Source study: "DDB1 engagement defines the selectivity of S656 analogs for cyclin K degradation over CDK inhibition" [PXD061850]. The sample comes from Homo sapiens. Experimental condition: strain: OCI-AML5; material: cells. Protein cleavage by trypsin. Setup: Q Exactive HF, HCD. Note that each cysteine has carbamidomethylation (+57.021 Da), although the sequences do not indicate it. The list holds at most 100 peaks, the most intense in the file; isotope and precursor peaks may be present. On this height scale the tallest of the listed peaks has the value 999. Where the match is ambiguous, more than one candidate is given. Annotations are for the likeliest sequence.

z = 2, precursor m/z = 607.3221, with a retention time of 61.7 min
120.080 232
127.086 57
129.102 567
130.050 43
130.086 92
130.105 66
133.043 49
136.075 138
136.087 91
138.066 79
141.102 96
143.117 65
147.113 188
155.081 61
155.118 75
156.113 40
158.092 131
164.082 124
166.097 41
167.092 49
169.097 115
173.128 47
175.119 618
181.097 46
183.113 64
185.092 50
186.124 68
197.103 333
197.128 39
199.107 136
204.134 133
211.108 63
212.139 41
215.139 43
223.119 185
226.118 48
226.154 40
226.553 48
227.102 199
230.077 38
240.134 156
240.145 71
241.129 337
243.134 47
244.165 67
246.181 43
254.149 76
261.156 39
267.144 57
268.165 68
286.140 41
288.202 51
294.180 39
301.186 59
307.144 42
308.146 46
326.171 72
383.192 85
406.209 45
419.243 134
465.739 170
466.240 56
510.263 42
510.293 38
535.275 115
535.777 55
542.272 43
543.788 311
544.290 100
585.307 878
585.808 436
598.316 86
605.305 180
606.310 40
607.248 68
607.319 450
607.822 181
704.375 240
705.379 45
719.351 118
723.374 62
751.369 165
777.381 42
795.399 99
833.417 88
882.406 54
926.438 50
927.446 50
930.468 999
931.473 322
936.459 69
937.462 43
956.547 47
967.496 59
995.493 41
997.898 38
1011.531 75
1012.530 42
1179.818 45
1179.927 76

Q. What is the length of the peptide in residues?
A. It has 10 residues.

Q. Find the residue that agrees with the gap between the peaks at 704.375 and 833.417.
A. A difference of 129.042 is observed; it matches glutamate (E), residue mass 129.043.

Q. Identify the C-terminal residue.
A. Residue: arginine (R).

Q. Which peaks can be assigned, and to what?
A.
- 158.09: y1-NH3
- 175.12: y1
- 267.14: b2-NH3
- 286.14: internal EVG
- 288.20: y2
- 326.17: internal PEV
- 383.19: internal PEVG
- 419.24: y3
- 465.74: y8^2
- 466.24: y8^2 isotope
- 510.26: b4
- 535.28: y9-NH3^2
- 535.78: y9-NH3^2 isotope
- 543.79: y9^2
- 544.29: y9^2 isotope
- 598.32: prec-H2O^2
- 605.31: y5
- 606.31: y5 isotope
- 607.32: prec^2
- 607.82: prec^2 isotope
- 704.38: y6
- 705.38: y6 isotope
- 777.38: b7-H2O
- 795.40: b7
- 833.42: y7
- 926.44: b8
- 927.45: b8 isotope
- 930.47: y8
- 931.47: y8 isotope

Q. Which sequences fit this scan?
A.
- [Delta:H(2)C(2)]-TRPEVGEMLR, high, 90%